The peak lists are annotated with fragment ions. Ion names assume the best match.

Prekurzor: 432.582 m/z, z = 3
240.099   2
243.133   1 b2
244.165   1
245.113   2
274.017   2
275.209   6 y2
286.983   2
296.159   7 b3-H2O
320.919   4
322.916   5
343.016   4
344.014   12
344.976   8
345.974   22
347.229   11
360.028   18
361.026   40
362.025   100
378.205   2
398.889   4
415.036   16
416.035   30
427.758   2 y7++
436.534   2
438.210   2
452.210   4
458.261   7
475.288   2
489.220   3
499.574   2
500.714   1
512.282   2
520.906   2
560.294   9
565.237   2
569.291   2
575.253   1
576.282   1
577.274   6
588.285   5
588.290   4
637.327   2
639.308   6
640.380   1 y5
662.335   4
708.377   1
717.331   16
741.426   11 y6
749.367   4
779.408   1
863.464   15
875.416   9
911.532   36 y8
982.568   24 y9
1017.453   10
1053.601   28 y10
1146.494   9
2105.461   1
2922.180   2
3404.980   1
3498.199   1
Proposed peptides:
1) EIAAGLTLHDKK (99%)
Calculated monoisotopic mass: 1294.7245 Da
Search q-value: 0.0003
Stretches of unproven order: E1-I2, L8-D10

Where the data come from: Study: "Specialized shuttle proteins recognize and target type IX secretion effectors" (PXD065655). Source organism: Flavobacterium johnsoniae. Cleavage enzyme: trypsin. Acquisition instrument: Q Exactive Plus. Fragment peaks have been charge-reduced to 1+ wherever their charge could be determined.